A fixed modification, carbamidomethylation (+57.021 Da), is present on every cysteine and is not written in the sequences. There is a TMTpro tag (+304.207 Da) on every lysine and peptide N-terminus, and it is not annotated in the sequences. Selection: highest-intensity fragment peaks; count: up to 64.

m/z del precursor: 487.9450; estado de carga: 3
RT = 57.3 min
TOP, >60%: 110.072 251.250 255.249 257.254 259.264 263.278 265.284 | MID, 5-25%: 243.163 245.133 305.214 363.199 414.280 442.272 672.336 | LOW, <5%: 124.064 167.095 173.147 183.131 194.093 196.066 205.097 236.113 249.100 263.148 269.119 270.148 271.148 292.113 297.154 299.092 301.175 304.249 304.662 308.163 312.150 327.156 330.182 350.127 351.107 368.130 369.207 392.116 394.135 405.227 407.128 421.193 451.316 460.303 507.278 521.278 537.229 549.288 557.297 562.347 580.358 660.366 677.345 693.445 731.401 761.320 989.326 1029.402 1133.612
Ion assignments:
* 451.316 = y1 +K
* 580.358 = y2 +E
* 693.445 = y3 +I
* 442.272 = b1 +H
* 557.297 = b2 +D
* 672.336 = b3 +D
* 562.347 = y2-H2O
* 270.148 = b2-H2O²⁺
* 414.280 = a1
* 110.072 = imm(H)
* 305.214 = whole tag
Proposed peptide: HDDPIEK
Estimated confidence: leaning, 75%
Alternatives: something else, doubtful, 25%
Neutral mass: 1460.813 Da

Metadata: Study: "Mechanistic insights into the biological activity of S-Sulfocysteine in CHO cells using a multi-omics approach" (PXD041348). Sample origin: Cricetulus griseus. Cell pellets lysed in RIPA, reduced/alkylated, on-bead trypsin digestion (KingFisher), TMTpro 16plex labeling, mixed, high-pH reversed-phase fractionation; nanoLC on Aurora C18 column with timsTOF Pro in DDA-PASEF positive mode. Peptides were generated by digestion with trypsin. The instrument used was timsTOF Pro.